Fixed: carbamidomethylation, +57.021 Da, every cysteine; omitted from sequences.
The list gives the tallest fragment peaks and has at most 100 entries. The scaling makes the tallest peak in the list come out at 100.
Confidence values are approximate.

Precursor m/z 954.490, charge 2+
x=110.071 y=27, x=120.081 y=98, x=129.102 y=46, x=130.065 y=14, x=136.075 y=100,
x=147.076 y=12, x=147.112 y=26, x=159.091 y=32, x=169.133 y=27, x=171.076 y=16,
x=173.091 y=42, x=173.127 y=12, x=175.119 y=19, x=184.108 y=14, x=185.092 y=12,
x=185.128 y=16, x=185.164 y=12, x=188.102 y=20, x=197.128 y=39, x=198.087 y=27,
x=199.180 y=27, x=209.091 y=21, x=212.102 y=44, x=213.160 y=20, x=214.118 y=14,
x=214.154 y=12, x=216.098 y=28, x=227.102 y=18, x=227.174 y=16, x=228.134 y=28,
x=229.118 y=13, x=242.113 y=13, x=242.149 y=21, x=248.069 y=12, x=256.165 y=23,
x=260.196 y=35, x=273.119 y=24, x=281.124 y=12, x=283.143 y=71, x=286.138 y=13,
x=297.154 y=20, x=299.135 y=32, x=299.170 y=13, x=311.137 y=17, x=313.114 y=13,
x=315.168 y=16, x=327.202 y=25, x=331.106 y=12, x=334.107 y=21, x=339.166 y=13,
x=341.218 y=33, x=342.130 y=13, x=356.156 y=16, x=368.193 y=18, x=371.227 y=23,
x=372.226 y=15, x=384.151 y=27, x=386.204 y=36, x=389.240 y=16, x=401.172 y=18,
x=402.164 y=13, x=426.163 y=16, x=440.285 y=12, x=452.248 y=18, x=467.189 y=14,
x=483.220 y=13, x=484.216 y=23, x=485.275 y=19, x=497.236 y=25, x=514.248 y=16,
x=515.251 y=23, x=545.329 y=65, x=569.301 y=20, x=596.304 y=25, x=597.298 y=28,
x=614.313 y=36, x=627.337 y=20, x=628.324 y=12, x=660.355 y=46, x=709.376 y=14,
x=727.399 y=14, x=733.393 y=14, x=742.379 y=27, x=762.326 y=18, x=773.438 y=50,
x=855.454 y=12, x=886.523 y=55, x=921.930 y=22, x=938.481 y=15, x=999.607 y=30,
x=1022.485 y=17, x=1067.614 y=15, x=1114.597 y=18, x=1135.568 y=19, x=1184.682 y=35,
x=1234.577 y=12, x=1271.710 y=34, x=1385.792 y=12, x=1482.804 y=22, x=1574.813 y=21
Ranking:
- FYDPNSGQILLDGVEIK (prob. 99%)
Formula: C87H134N20O28; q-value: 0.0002; Stretches of unproven order: F1-Y2, P4-N5, G7-Q8, G13-V14
Explained peaks:
m/z 136.075: imm(Y)
m/z 120.081: imm(F)
m/z 283.143: a2
m/z 545.329: y5
m/z 886.523: y8
m/z 773.438: y7
m/z 129.102: y1-H2O
m/z 660.355: y6
m/z 386.204: internal SGQI
m/z 1184.682: y11
m/z 260.196: y2
m/z 1271.710: y12
m/z 299.135: internal PNS
m/z 999.607: y9
m/z 597.298: internal PNSGQI
m/z 147.112: y1
m/z 273.119: internal SGQ
m/z 484.216: internal PNSGQ
m/z 371.227: y3-H2O
m/z 1482.804: y14
m/z 311.137: b2
m/z 389.240: y3
m/z 426.163: b3
m/z 356.156: internal PNSG
m/z 733.393: y14-NH3++
m/z 299.170: internal GQI
m/z 286.138: internal LDG
m/z 281.124: internal PNS-H2O

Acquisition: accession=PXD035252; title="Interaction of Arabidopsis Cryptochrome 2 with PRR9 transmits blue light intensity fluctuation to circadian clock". Material from Arabidopsis thaliana was analysed. Experimental condition: genotype: PRR9:PRR9-GFP transgenic; material: seedlings; treatment: blue light 40 µmol m-2 s-1; time: 5 h blue light from ZT0 (ZT5); medium: MS medium with 3% sucrose; extract: GFP-Trap immunoprecipitation of PRR9-GFP, on-bead trypsin digest. The enzyme used for digestion was trypsin. Which instrument and fragmentation? Orbitrap Fusion Lumos and HCD.